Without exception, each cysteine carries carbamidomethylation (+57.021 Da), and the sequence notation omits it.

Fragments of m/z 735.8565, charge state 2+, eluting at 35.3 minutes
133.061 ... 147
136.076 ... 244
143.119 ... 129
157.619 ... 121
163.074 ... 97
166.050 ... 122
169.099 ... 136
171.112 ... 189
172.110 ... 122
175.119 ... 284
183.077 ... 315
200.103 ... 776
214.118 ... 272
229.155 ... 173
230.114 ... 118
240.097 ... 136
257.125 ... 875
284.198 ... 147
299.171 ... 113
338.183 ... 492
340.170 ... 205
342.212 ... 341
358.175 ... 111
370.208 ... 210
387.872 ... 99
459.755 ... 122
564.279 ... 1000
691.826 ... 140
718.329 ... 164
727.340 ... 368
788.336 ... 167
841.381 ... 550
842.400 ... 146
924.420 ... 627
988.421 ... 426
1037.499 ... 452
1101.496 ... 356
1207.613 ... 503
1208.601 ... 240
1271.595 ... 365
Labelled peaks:
  136.076 imm. Y
  143.119 int. GL-CO
  171.112 int. GL
  172.110 a2
  175.119 y1
  183.077 b2-NH3
  200.103 b2
  240.097 b3-NH3
  257.125 b3
  284.198 int. GLL
  299.171 int. QGL
  338.183 y2
  342.212 a4
  370.208 b4
  564.279 y4
  691.826 y11-NH3^2
  727.340 y5
  841.381 y6
  924.420 y7-CH4SO
  988.421 y7
  1037.499 y8-CH4SO
  1101.496 y8
  1207.613 y10-CH4SO
  1271.595 y10
Sequence: AQGLLM(+15.99)NYPEYR
Match confidence: secure
Close rivals: none
Chemical formula: C65H99N17O20S; Theoretical neutral mass: 1469.6973 Da; Error: +0.8 ppm; Intensity explained: 79%; Cleavages seen: 9 of 11; Precursor neutral mass: 1469.698 Da; Termini: one end was not made by the enzyme; Residues whose order the peaks leave open: A1-Q2, P9-E10

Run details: Protein cleavage by trypsin. Mass spectrometer: Q Exactive HF. Fragmentation method: HCD.